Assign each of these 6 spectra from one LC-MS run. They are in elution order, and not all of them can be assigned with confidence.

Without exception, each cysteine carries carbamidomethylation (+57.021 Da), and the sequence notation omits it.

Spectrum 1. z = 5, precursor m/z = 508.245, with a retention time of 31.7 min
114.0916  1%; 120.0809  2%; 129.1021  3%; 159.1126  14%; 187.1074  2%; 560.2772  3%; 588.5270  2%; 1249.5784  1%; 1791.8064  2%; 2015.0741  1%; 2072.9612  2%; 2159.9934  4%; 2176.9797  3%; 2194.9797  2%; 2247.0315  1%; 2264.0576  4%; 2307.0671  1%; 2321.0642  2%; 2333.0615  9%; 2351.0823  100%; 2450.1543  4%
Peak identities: 560.2772: y5, 1249.5784: y13, 2264.0576: y21, 2351.0823: y22 +S, 2450.1543: y23 +V, 187.1074: b2 +SV, 2072.9612: y19-NH3, 2159.9934: y20-NH3, 2247.0315: y21-NH3, 2333.0615: y22-H2O, 159.1126: a2, 120.0809: Imm-F
Peptide: SVSSSSYRRMFGGSGTSSRPSSNR [60%]

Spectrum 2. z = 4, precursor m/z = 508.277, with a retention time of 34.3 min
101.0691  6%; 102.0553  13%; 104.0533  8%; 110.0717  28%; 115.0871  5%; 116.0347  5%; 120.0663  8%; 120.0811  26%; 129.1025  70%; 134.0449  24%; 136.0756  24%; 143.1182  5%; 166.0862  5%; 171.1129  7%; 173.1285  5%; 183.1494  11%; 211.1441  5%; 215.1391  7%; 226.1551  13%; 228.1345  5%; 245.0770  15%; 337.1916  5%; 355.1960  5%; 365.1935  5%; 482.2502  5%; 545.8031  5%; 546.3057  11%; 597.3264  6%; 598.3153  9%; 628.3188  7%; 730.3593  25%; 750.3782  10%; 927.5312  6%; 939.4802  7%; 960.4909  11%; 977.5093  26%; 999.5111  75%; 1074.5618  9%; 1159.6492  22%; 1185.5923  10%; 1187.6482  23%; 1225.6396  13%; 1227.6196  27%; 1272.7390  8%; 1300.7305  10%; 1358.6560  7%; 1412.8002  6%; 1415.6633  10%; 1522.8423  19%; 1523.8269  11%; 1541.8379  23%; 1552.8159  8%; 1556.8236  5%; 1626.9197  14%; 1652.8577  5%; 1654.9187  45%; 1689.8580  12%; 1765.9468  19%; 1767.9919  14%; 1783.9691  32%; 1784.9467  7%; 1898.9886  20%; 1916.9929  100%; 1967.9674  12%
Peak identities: 134.0449: y1 +D, 730.3593: y6, 1552.8159: y13, 1916.9929: y17, 171.1129: b2 +IG, 228.1345: b3 +G, 545.8031: b10++, 1187.6482: b11 +P, 1300.7305: b12 +L, 1654.9187: b15 +PKE, 1767.9919: b16 +I, 116.0347: y1-H2O, 245.0770: y2-H2O, 1784.9467: y15-H2O, 1898.9886: y17-H2O, 143.1182: a2, 1159.6492: a11, 1272.7390: a12, 1626.9197: a15, 355.1960: int. PKE, 365.1935: int. GGLH, 597.3264: int. PKEIE, 102.0553: Imm-E, 110.0717: Imm-H
Peptide: IGGLHCRPAKPLPKEIED [99%]
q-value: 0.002

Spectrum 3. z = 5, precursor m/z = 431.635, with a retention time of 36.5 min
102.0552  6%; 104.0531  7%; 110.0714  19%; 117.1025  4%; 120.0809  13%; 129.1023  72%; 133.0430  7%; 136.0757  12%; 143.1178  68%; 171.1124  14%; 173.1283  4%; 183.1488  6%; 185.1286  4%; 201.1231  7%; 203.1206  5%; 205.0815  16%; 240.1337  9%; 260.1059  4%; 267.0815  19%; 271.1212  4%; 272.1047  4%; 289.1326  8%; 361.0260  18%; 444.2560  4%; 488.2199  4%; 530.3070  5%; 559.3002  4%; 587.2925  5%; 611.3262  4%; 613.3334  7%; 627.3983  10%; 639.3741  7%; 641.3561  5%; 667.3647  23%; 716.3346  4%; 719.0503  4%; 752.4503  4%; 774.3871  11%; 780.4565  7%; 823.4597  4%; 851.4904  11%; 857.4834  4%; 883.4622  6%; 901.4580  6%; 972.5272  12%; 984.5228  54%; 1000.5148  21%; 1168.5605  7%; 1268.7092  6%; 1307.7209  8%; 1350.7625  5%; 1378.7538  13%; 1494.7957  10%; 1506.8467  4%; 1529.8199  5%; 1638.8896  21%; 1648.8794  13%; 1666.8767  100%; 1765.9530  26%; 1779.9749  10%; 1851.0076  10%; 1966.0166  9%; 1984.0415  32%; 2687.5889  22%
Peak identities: 205.0815: y2 +AD, 611.3262: y5 +RHI, 774.3871: y6 +Y, 984.5228: y8 +PL, 1268.7092: y11 +KGV, 1984.0415: y18, 171.1124: b2 +AV, 587.2925: b6, 1966.0166: y18-H2O, 143.1178: a2, 559.3002: a6, 530.3070: int. PLYR, 667.3647: int. PLYRH, 102.0552: Imm-E, 110.0714: Imm-H, 133.0430: Imm-C(cam), 136.0757: Imm-Y
Peptide: AVCKAGAVEKGVPLYRHIAD [90%]
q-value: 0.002

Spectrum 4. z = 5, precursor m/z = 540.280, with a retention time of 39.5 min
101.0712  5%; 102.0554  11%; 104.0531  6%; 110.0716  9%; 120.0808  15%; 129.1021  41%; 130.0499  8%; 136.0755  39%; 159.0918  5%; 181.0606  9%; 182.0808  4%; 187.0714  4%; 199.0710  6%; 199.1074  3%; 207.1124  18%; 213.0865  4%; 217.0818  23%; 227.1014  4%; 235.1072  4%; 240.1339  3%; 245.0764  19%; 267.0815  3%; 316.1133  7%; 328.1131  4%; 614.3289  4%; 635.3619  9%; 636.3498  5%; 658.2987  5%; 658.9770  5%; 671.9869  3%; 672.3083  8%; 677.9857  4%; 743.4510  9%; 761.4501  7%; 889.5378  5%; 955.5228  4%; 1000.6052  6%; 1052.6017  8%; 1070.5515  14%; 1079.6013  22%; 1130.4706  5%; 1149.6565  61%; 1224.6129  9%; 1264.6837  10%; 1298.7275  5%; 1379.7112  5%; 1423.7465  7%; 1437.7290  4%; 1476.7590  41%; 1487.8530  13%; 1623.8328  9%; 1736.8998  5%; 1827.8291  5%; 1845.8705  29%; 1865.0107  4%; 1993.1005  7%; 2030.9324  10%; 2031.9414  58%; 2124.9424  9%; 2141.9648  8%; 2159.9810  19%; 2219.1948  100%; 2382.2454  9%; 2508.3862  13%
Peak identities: 761.4501: y6, 889.5378: y7 +K, 1052.6017: y8 +Y, 1149.6565: y9 +P, 1264.6837: y10 +D, 1379.7112: y11 +D, 1476.7590: y12 +P, 1623.8328: y13 +F, 1736.8998: y14 +L, 1865.0107: y15 +K, 1993.1005: y16 +K, 2219.1948: y18 +PE, 2382.2454: y19 +Y, 245.0764: b2 +DE, 316.1133: b3 +A, 217.0818: a2, 199.1074: int. PE-CO, 207.1124: int. AY-CO, 213.0865: int. PD, 227.1014: int. PE, 235.1072: int. AY, 328.1131: int. PDD, 101.0712: Imm-Q, 102.0554: Imm-E, 104.0531: Imm-M, 120.0808: Imm-F, 136.0755: Imm-Y
Peptide: DEAYPEKKLFPDDPYKKARQKM [99%]
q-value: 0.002

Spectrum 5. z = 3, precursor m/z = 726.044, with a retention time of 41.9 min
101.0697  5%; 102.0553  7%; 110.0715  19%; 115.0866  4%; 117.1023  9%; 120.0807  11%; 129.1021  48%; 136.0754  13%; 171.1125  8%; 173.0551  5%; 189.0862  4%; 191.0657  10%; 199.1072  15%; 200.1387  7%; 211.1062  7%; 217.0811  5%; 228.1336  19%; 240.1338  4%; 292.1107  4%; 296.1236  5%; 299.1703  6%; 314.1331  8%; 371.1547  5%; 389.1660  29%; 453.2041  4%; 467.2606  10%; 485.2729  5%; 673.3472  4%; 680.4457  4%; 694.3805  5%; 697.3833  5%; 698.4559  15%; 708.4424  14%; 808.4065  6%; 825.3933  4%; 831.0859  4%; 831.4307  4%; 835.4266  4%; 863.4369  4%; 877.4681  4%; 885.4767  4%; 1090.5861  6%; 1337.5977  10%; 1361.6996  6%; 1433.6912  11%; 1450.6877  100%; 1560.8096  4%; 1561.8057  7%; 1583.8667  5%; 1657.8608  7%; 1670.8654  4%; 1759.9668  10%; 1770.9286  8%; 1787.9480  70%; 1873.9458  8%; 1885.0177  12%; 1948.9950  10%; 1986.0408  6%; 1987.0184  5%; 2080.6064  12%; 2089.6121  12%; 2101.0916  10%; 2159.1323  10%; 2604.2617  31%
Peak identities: 191.0657: y2 +DG, 292.1107: y3 +T, 389.1660: y4 +P, 1948.9950: y17, 228.1336: b2 +VQ, 299.1703: b3 +A, 1583.8667: b13, 1787.9480: b15 +GF, 1885.0177: b16 +P, 1986.0408: b17 +T, 2101.0916: b18 +D, 173.0551: y2-H2O, 371.1547: y4-H2O, 211.1062: b2-NH3, 1770.9286: b15-NH3, 885.4767: b15-H2O++, 200.1387: a2, 1759.9668: a15, 296.1236: int. PTD-H2O, 314.1331: int. PTD, 101.0697: Imm-Q, 102.0553: Imm-E, 110.0715: Imm-H, 120.0807: Imm-F
Peptide: VQAKSWTLKKHFEGFPTDG [90%]
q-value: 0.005

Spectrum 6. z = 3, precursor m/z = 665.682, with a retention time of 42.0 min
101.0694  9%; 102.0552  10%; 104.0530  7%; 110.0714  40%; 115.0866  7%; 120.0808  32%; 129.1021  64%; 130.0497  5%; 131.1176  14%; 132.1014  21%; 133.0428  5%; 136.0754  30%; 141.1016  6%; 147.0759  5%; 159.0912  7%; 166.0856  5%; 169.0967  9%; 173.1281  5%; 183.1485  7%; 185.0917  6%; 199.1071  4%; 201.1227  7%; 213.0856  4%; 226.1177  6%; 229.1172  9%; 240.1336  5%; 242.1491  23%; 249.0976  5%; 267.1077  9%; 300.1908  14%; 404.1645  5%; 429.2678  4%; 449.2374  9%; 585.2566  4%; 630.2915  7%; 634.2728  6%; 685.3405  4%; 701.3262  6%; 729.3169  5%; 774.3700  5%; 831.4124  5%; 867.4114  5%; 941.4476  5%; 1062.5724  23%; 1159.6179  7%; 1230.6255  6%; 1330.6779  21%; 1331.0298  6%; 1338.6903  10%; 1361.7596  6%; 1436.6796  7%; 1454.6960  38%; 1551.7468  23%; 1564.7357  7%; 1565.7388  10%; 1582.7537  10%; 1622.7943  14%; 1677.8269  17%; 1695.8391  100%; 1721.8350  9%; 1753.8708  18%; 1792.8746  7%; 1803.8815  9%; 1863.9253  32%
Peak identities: 132.1014: y1 +L, 300.1908: y3 +PA, 1361.7596: y12, 1753.8708: y15 +YND, 242.1491: b2 +LQ, 634.2728: b5 +YND, 1338.6903: b11, 1695.8391: b14 +IED, 1792.8746: b15 +P, 1863.9253: b16 +A, 1677.8269: b14-H2O, 101.0694: Imm-Q, 102.0552: Imm-E, 110.0714: Imm-H, 136.0754: Imm-Y
Peptide: LQYNDPKRVSHIEDPAL [90%]
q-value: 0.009

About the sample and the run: The sample originates from Mus musculus. Undigested sample; no protease applied. Tandem mass spectra were obtained on Q Exactive.